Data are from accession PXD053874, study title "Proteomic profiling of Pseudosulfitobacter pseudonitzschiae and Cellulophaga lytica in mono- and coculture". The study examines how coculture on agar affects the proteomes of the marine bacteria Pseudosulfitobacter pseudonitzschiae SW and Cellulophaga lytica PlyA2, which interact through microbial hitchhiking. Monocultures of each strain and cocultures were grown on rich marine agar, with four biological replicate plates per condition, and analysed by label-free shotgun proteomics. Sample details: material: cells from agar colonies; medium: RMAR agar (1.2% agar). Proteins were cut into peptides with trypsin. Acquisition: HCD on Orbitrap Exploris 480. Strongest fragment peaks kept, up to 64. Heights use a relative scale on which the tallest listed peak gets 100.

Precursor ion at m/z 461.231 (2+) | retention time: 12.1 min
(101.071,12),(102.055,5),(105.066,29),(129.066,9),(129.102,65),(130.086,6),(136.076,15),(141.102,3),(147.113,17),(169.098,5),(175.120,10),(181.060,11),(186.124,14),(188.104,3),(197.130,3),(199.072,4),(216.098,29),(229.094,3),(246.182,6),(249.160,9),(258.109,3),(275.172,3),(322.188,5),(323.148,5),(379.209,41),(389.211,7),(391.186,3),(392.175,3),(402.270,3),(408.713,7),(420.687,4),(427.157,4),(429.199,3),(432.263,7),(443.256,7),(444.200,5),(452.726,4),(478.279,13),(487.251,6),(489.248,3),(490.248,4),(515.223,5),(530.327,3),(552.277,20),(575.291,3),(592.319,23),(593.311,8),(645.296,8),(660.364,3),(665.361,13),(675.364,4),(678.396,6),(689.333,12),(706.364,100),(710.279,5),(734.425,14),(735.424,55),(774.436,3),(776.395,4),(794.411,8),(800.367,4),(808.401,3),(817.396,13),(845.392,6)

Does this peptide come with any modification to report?
Modifications to report: none.

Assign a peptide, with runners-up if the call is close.
  SQNNVGFR (99%)

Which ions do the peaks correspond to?
175.120 (y1), 322.188 (y2), 379.209 (y3), 478.279 (y4), 592.319 (y5), 706.364 (y6), 216.098 (b2), 575.291 (y5-17), 689.333 (y6-17), 817.396 (y7-17), 199.072 (b2-17), 427.157 (b4-17), 188.104 (a2), 101.071 (imm Q)
Another precursor seems to contribute: GAEIYNGAK (2+, m/z 461.74): 129.066 (b2), 147.113 (y1), 258.109 (b3), 275.172 (y3), 552.277 (y5), 665.361 (y6)